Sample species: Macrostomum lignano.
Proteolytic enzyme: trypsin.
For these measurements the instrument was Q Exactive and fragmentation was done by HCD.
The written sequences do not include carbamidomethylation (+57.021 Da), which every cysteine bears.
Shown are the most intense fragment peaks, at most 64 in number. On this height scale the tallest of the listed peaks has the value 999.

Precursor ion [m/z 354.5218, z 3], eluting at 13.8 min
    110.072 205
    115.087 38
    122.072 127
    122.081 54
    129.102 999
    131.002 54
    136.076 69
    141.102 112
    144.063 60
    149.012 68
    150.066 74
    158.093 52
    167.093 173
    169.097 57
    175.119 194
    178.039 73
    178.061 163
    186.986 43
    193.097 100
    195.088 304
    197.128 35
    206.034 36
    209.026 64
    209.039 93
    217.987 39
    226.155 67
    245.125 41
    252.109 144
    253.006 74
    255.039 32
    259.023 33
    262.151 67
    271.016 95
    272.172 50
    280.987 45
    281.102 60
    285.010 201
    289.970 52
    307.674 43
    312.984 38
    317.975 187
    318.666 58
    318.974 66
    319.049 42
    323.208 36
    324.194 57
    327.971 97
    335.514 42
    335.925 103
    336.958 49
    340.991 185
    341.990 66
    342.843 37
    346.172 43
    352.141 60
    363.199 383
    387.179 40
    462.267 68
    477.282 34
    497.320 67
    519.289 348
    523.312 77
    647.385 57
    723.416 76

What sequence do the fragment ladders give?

The precursor m/z of 354.5218 at charge 3+ translates to a neutral mass of 1060.544 Da.

The y ions, taken from the C-terminus, build up from water plus a proton (19.018):
y1 175.119: +156.101 = R
y2 262.151: +87.032 = S
y3 363.199: +101.048 = T
y4 462.267: +99.068 = V
y5 519.289: +57.022 = G
y6 647.385: +128.096 = K
Step from the final y ion to the whole peptide (MH+): 414.17 = a stretch that the mass alone does not identify

The b-ion series, read from the N-terminus, with a start of 1.007 (one proton):
b2 195.088: +194.081 = a gap that could be G + H
b3 252.109: +57.021 = G

Between the cleavages of b 252.109 and y 647.385, by the precursor mass: 163.06 = Y

These singly charged ions give only part of the sequence: <gap 194.081>GYKGVTSR.

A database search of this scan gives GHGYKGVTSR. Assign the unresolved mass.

GH accounts for the 194.081 gap (calc. 194.080).
Whole peptide: calculated 1060.541 Da, measured 1060.544.

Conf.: very high, 99%
Fragment annotation: 110.072 imm H; 136.076 imm Y; 158.093 y1-NH3; 167.093 a2; 175.119 y1; 195.088 b2; 245.125 y2-NH3; 252.109 b3; 262.151 y2; 324.194 y6++; 335.514 y9+++; 346.172 y3-NH3; 363.199 y3; 462.267 y4; 519.289 y5; 647.385 y6